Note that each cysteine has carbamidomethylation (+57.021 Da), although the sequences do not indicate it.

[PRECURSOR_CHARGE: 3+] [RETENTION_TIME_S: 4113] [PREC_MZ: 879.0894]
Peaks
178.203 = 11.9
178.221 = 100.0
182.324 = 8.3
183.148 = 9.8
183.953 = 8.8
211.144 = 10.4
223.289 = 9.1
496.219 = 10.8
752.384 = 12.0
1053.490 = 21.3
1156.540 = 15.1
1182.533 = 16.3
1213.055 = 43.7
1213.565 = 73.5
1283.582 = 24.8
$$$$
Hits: {"LPPPADYNK[GG]EITEGDEVEVYSR": "tentative"}
Measured neutral mass: 2634.246 Da
What each peak is:
mz,ion
183.148,a2
211.144,b2
752.384,y6
1053.490,y9
1182.533,y10
1213.055,y20(2+)
1213.565,y20(2+) isotope
1283.582,y11

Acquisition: The biological material was derived from Homo sapiens. Sample conditions: strain: HEK293T; material: cells; genotype: mysterin RING finger mutant (H4014N) overexpression; extract: K-ε-GG ubiquitin remnant peptide enrichment. Digest: trypsin. The peptide ions were fragmented by HCD; the mass spectrometer was Orbitrap Fusion Lumos.